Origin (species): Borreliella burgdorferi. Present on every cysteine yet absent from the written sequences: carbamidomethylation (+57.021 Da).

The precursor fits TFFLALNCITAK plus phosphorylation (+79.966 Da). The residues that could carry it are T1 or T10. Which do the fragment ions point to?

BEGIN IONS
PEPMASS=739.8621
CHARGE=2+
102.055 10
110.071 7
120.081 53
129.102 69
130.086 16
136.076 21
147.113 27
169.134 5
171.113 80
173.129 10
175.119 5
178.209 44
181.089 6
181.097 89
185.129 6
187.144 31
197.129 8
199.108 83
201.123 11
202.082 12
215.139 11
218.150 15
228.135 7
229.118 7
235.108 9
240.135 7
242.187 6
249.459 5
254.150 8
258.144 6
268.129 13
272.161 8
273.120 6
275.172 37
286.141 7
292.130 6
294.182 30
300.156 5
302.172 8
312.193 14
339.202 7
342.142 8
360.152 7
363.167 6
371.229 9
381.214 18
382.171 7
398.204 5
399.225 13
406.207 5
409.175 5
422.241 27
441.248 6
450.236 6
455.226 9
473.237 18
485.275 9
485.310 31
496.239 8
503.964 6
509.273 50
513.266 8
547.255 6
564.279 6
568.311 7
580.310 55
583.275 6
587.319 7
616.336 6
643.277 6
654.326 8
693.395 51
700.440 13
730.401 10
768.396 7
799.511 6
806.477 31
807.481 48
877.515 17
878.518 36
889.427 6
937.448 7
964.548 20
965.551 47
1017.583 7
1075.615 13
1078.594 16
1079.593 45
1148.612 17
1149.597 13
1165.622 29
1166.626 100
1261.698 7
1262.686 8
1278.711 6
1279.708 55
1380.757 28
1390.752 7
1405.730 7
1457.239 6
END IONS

The modification must be on T10, not on T1, to fit b4 at 509.273, b5 at 580.310 and b6 at 693.395. The site turns out to be T10: TFFLALNCIT[Phospho]AK.

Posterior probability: 0.95
Not ruled out: T[Phospho]FFLALNCITAK | 0.05
Peak annotations (top candidate): immonium F 120.081 | y1-H2O 129.102 | y1-NH3 130.086 | y1 147.113 | y2-NH3 201.123 | y2 218.150 | b4 509.273 | b5 580.310 | b6 693.395 | y11-H3PO4 1279.708